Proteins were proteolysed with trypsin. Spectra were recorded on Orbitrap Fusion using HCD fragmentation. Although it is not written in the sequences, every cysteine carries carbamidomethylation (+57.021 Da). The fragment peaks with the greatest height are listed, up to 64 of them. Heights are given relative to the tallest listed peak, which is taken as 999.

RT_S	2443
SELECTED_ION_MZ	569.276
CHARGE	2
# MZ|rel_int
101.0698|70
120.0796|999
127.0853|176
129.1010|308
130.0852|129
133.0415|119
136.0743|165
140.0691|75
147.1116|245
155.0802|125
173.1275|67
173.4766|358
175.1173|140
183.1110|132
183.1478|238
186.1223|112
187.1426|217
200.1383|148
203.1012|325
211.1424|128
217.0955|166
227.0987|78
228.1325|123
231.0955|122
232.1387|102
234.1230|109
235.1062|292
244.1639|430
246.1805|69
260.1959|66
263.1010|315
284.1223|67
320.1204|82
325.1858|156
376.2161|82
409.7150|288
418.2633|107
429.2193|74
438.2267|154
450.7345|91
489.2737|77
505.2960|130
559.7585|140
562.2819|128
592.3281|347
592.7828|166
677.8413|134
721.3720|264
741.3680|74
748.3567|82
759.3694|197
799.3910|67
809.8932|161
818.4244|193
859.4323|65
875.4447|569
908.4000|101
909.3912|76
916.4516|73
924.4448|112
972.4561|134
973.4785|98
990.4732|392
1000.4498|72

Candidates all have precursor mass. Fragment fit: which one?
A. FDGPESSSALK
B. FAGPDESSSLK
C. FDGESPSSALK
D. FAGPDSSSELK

A, FDGPESSSALK. Matched ions (b and y): 13 for A, 3 for B, 11 for C and 3 for D.

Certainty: very high
Ions assigned:
F immonium: 120.0796
internal GP-28: 127.0853
y1-18: 129.1010
y1-17: 130.0852
y1: 147.1116
internal GP: 155.0802
a2: 235.1062
y2: 260.1959
b2: 263.1010
internal GPE: 284.1223
b3: 320.1204
y8^2: 409.7150
y4: 418.2633
y9-18^2: 429.2193
y9^2: 438.2267
y5: 505.2960
y6: 592.3281
y7: 721.3720
y8: 818.4244
y9: 875.4447
y10-18: 972.4561
y10: 990.4732